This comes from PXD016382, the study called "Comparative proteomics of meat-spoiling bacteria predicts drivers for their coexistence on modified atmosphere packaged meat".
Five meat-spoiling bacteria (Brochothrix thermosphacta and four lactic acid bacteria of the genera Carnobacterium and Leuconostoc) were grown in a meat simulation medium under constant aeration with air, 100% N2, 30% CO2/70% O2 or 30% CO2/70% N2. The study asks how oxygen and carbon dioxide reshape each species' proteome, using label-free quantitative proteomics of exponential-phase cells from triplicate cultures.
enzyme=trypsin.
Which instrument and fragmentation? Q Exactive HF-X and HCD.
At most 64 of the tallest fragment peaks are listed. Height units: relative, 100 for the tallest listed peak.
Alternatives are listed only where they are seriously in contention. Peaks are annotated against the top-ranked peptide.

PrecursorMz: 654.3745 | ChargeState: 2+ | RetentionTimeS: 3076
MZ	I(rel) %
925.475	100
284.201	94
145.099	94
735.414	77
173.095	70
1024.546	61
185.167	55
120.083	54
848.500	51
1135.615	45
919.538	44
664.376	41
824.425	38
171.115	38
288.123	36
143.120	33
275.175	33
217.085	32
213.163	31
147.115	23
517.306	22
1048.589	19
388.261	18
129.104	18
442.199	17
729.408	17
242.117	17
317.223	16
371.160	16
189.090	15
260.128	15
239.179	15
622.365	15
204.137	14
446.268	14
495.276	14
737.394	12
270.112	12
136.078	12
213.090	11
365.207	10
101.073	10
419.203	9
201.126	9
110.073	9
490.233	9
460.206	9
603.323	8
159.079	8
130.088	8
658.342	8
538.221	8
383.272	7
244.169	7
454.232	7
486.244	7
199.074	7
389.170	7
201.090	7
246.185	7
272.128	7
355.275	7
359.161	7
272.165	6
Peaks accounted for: 120.08 (immonium F) | 129.10 (y1-H2O) | 130.09 (y1-NH3) | 143.12 (a2) | 147.12 (y1) | 171.12 (b2) | 204.14 (y2) | 275.18 (y3) | 284.20 (b3) | 355.28 (a4) | 383.27 (b4) | 388.26 (y4) | 454.23 (y9-H2O(2+)) | 622.37 (y6) | 737.39 (y7) | 824.43 (y8) | 925.48 (y9) | 1024.55 (y10)
Putative peptide: GLIVTSDSFIAGK 0.99
PTMs: none
Elemental formula: C59H98N14O19
Calculated monoisotopic mass: 1306.7133 Da
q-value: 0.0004
Taxon: Carnobacterium divergens
Stretches of unproven order: G1-L2, S8-F9
Likely co-fragmented peptide: TASEALAFAEAVK, charge 2, m/z 654.35; its peaks: 173.10 (b2) | 246.19 (y2) | 260.13 (b3) | 317.22 (y3) | 389.17 (b4) | 446.27 (y4) | 517.31 (y5) | 664.38 (y6) | 735.41 (y7) | 848.50 (y8) | 919.54 (y9) | 1048.59 (y10) | 1135.62 (y11)